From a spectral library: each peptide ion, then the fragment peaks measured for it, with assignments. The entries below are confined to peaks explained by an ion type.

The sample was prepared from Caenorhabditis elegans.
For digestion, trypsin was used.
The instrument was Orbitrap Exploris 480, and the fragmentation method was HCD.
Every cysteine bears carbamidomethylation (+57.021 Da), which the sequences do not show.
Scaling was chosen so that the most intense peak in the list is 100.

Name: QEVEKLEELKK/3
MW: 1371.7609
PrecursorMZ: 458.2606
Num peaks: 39
129.102 100 y1-H2O
130.086 18 y1-NH3
147.112 32 y1
201.122 9 int EV-CO
229.117 8 int EV
230.112 7 a2
240.097 7 b2-H2O
241.080 13 b2-NH3
242.186 6 int KL
258.107 5 b2
275.206 12 y2
339.163 4 b3-H2O
340.148 6 b3-NH3
355.197 6 b6-H2O 2+
372.176 5 int LEE
372.559 5 y9 3+
372.893 5 y9 3+ isotope
380.232 4 y6 2+
388.290 9 y3
444.279 16 y7 2+
452.255 76 precursor-H2O 3+
452.587 76 precursor-NH3 3+
468.205 8 b4-H2O
499.322 5 y4-H2O
499.793 27 y8-H2O 2+
508.800 19 y8 2+
517.330 14 y4
558.334 29 y9 2+
596.301 11 b5-H2O
604.829 9 b10-H2O 2+
613.836 12 b10 2+
614.335 13 y10-NH3 2+
622.853 6 y10 2+
628.363 7 y5-H2O
646.374 22 y5
710.371 6 b6-NH3
741.450 5 y6-H2O
759.455 18 y6
887.550 7 y7
Certainty: near certain

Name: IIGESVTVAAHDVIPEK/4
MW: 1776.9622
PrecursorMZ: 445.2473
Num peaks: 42
129.102 33 y1-H2O
130.086 26 y1-NH3
143.117 12 int IG-CO
147.112 43 y1
159.075 15 int GE-CO
171.111 20 int IG
173.127 89 int VT-CO
187.071 17 int GE
187.107 7 y3 2+
199.107 11 int PE-CO
199.179 60 a2
201.122 28 int VT
209.103 8 int AH
227.101 24 int PE
227.174 33 b2
253.092 7 int HD
256.092 15 int GES-H2O
258.144 10 y2-H2O
272.160 8 int TVA
274.101 24 int GES
276.155 10 y2
284.195 8 b3
300.154 13 int IGE
352.160 10 int HDV
373.207 100 y3
387.188 8 int IGES
395.165 10 int AAHD
413.238 7 b4
419.225 40 y7 2+
423.197 7 int AHDV
454.740 21 y8 2+
465.244 14 int HDVI
472.273 9 a5
482.261 17 b5-H2O
490.262 67 y9 2+
500.270 19 b5
539.795 42 b11 2+
590.317 27 y11 2+
807.424 18 b16-H2O 2+
837.443 11 y7
908.482 9 y8
979.517 21 y9
Certainty: near certain

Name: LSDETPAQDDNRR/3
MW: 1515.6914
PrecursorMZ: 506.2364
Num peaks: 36
169.096 1 int PA
173.127 22 a2
175.118 6 y1
183.111 2 b2-H2O
201.122 12 b2
203.065 5 int SD
217.081 3 int DE-CO
223.135 2 y3 2+
245.075 7 int DE
280.646 2 y4 2+
297.156 3 int PAQ
298.140 2 b3-H2O
316.149 3 b3
332.105 5 int SDE
346.122 3 int DET
402.193 2 y6 2+
412.181 5 int PAQD
433.155 1 int SDET
445.256 5 y3
477.720 8 y8-NH3 2+
486.234 44 y8 2+
527.207 3 int PAQDD
527.749 2 y9-H2O 2+
528.243 3 y9-NH3 2+
536.756 23 y9 2+
560.287 5 y4
592.272 10 y10-H2O 2+
601.278 36 y10 2+
650.278 6 y11-NH3 2+
658.288 2 y5-NH3
658.791 61 y11 2+
693.301 12 y12-H2O 2+
702.307 100 y12 2+
786.345 3 y6-NH3
954.440 9 y8-NH3
971.467 3 y8
Certainty: near certain